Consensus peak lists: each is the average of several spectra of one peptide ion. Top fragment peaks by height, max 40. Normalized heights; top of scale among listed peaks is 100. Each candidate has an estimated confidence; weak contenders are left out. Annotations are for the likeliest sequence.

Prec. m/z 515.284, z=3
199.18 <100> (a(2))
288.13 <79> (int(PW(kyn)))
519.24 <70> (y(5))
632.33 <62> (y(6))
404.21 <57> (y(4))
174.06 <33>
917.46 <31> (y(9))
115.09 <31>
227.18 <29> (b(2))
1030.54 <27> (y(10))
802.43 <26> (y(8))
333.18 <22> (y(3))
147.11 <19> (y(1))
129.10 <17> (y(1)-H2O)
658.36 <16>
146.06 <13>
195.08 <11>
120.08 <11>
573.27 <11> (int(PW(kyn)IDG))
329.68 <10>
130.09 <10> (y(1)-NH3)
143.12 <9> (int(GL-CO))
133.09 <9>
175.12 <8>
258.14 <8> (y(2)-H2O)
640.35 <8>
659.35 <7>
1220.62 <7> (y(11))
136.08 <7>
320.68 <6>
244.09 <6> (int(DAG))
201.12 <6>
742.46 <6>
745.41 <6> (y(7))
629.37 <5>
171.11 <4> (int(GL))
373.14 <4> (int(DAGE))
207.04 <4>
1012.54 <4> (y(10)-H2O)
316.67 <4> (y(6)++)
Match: LLPW(kyn)IDGLLDAGEK (almost certain)
PTMs: oxidation to kynurenine on W4
Calculated monoisotopic mass: 1542.8294 Da
Backbone bonds with an ion: 11 of 13
Protein match: Fructose-bisphosphate aldolase class 2 (fbaA, P0AB71)
Protein positions: 116-129
Taxon: Escherichia coli
Residues the ladder does not order: G12-E13

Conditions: The sample under study is from Escherichia coli. Method used for fragmentation: HCD.